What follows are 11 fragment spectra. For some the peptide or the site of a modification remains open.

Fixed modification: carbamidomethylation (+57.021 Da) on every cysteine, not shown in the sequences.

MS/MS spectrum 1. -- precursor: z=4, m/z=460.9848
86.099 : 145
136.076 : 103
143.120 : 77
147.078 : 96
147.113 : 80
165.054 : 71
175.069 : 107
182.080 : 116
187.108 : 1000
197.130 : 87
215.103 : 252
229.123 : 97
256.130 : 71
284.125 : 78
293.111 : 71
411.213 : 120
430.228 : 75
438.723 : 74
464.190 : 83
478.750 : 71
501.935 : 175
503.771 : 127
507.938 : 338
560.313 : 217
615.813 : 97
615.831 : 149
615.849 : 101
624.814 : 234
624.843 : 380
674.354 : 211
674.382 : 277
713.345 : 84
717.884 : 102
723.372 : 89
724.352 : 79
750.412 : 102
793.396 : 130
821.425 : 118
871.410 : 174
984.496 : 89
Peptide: no reliable match

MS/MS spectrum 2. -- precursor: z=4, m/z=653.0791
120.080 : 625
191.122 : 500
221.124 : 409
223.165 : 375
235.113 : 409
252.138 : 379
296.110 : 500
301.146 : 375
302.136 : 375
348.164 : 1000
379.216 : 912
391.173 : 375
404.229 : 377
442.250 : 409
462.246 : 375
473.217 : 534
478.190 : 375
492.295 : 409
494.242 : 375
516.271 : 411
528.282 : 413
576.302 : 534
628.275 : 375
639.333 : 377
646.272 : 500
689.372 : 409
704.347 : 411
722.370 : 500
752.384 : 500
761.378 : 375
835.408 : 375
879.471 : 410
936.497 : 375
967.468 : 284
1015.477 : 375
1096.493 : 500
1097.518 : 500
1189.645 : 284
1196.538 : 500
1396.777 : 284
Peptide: IHQPYTLTFAELVEDYEHYIK
Match confidence: 0.80
Ion assignments: {"b3": 379.216, "F immonium": 120.080, "b6-H2O": 722.370, "y5": 689.372, "b5": 639.333, "y6-NH3": 835.408, "b8-H2O": 936.497, "y7": 967.468}

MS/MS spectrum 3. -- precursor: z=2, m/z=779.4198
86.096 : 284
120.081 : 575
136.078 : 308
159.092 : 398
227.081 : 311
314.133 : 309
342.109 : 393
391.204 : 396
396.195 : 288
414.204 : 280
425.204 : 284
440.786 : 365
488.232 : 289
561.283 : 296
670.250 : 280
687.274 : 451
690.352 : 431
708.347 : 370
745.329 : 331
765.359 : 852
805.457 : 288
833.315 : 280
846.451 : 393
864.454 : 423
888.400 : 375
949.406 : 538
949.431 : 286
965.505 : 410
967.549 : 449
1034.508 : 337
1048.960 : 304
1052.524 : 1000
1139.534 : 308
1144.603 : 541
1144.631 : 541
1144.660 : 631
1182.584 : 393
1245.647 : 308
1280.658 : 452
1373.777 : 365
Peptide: not identified

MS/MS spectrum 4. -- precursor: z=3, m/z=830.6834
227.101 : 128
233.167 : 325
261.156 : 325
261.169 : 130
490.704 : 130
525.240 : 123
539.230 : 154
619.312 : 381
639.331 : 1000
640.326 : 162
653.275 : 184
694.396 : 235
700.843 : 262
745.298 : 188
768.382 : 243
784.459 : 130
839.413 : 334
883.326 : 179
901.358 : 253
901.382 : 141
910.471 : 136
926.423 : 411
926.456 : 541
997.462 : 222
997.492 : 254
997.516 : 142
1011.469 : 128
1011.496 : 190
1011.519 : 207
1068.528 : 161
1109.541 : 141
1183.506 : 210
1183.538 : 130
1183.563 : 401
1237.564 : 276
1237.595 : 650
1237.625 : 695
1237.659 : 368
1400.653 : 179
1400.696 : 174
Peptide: not identified

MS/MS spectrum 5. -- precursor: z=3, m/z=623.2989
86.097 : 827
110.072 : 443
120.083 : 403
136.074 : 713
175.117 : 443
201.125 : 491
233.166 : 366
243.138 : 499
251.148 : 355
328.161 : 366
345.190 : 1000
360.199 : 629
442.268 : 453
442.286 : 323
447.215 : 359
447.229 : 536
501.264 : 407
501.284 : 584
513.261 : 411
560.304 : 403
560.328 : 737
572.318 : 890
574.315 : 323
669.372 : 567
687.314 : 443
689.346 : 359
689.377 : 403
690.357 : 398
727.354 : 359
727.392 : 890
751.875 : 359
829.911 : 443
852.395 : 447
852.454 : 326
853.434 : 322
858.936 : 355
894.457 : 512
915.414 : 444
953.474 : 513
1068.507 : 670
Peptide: IEGSGDQIDTYELSGGAR
Match confidence: 0.90
Intensity explained: 31%
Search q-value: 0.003
From protein: Dynamin-1 (DNM1, Q05193)
Ion assignments: {"L/I immonium": 86.097, "Y immonium": 136.074, "y10": 1068.507, "y4": 360.199, "y5": 447.229, "y9": 953.474, "b2": 243.138, "b9": 915.414, "y1": 175.117, "y6": 560.304, "y7": 689.346}

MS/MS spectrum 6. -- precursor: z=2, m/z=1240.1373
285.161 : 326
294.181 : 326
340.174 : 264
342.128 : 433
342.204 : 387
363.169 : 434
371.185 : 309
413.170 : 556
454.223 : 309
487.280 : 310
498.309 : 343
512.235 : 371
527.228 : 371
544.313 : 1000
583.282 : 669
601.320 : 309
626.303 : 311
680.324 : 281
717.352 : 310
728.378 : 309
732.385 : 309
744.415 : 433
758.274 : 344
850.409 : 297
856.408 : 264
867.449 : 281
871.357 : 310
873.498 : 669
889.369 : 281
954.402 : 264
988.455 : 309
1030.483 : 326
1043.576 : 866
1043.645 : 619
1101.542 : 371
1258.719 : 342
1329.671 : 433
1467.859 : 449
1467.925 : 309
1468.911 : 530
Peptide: no peptide assigned

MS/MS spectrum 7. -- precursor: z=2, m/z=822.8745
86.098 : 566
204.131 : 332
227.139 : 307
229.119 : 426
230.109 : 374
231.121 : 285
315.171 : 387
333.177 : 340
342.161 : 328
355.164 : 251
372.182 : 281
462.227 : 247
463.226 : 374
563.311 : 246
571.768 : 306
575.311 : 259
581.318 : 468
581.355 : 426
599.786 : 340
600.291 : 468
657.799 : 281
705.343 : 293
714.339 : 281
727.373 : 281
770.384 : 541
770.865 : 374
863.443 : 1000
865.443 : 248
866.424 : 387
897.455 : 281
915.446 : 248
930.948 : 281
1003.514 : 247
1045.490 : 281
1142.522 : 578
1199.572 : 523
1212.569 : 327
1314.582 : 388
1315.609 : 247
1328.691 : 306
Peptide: not identified

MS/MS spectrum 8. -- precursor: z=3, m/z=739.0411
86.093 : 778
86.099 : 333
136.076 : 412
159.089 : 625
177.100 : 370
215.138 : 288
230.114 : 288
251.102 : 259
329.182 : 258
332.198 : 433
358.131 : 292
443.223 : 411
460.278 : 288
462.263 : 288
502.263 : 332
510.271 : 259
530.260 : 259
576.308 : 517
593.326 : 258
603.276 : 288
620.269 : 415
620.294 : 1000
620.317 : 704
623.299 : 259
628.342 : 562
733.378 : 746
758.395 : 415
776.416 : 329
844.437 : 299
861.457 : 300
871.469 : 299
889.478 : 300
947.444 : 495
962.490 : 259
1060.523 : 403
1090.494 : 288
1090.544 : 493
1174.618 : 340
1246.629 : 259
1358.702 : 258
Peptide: no confident match

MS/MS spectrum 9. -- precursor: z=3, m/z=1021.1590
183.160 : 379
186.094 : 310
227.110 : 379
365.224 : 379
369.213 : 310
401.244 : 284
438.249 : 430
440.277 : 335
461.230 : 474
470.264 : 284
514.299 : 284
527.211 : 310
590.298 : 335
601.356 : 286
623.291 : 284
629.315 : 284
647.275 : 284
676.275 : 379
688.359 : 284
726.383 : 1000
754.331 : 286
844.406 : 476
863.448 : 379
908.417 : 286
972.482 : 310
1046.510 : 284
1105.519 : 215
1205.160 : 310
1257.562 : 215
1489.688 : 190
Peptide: no peptide assigned

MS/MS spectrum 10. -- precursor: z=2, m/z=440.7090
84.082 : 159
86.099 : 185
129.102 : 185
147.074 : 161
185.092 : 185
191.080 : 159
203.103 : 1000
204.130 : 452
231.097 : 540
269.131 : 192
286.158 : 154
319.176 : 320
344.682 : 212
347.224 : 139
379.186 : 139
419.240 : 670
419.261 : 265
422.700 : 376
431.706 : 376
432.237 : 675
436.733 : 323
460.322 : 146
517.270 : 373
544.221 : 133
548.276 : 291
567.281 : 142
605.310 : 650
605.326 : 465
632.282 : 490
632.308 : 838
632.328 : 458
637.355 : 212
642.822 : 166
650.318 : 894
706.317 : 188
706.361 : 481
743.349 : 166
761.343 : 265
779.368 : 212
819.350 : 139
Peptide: SSTGEPFR
Match confidence: 0.85
Intensity explained: 22%
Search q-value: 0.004
From protein: CBP80/20-dependent translation initiation factor (CTIF, O43310)
Ion assignments: {"y3": 419.240, "y5": 605.310, "y6": 706.361, "precursor-H2O++": 431.706, "y4": 548.276, "y6-H2O++": 344.682, "b7": 706.317, "a2": 147.074}

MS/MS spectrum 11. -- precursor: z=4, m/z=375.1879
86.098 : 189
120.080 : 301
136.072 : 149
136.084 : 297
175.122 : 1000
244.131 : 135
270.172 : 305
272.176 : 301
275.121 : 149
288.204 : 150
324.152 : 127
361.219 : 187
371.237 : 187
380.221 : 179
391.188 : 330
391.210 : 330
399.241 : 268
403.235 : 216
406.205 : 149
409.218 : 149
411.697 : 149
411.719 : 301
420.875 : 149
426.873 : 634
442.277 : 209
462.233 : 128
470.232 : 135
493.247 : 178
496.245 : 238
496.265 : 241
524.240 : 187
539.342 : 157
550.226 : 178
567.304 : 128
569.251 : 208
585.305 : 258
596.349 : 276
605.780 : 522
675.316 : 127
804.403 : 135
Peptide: unknown

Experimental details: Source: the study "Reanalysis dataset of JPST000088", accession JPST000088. In terms of species, the sample is from Homo sapiens. Digested with trypsin. These spectra were measured on TripleTOF 5600.